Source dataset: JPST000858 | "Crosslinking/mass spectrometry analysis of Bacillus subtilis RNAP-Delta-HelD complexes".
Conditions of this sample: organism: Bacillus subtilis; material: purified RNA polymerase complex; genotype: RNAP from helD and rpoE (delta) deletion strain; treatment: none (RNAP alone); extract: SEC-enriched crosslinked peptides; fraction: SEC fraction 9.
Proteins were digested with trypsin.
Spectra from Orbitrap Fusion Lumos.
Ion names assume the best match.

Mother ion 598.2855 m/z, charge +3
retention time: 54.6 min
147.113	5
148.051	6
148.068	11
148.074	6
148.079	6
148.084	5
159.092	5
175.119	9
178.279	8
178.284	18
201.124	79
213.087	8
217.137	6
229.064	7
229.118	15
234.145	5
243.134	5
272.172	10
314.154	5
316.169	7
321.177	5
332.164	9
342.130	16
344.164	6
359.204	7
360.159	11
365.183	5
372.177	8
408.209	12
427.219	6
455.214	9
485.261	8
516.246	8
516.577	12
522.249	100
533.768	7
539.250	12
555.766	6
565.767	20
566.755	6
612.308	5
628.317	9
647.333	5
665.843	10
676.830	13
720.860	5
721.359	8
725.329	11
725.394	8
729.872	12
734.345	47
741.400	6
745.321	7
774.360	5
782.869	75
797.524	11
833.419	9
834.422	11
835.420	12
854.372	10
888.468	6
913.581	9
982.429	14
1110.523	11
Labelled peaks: [(147.113, "y1"), (159.092, "W immonium"), (201.124, "a2"), (213.087, "int PD"), (229.118, "b2"), (234.145, "y2"), (243.134, "int EI"), (321.177, "y3"), (342.130, "int PDE"), (408.209, "y4"), (455.214, "int LPDE"), (522.249, "y13 3+"), (539.250, "y5"), (555.766, "y9 2+"), (612.308, "y10 2+"), (676.830, "y11 2+"), (725.329, "y6"), (734.345, "y12 2+"), (774.360, "y13-NH3 2+"), (782.869, "y13 2+"), (854.372, "y7"), (982.429, "y8"), (1110.523, "y9")]
Likeliest peptide: DLPDEIKQEWMSSSK
ID confidence: 0.99
Modifications: none
Formula: C77H121N19O28S
Mass error: -0.1 ppm
Neutral mass: 1791.835 Da
Order taken from the database: D1-L2